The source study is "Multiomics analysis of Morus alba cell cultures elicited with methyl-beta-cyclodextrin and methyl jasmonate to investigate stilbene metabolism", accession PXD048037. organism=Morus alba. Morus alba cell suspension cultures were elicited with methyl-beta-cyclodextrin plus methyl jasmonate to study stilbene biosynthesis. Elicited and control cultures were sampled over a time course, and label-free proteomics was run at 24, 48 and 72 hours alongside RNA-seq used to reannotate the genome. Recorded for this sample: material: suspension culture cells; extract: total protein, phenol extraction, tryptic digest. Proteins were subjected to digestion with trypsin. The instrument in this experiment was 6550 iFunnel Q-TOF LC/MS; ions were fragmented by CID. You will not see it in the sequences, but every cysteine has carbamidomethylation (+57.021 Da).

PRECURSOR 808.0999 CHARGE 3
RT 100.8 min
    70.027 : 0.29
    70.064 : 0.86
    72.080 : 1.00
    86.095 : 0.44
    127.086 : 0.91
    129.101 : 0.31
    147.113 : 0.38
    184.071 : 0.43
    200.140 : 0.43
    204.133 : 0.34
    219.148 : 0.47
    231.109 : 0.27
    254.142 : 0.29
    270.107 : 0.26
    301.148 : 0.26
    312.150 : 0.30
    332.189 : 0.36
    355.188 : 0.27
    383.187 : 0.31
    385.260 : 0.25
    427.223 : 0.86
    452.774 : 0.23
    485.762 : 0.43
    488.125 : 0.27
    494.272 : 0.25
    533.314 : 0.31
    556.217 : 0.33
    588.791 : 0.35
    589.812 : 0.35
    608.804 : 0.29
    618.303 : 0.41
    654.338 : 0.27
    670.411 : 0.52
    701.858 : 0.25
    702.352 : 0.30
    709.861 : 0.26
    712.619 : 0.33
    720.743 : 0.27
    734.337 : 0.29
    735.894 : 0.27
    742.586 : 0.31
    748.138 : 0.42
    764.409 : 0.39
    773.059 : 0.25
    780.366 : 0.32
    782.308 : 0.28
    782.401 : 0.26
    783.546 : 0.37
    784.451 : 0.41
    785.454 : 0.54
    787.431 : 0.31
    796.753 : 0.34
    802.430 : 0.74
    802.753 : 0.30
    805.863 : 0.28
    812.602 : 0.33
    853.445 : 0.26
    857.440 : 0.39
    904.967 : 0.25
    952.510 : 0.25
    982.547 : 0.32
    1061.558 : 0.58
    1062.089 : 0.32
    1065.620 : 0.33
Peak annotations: none
Interpretation: unknown
Measured neutral mass: 2421.278 Da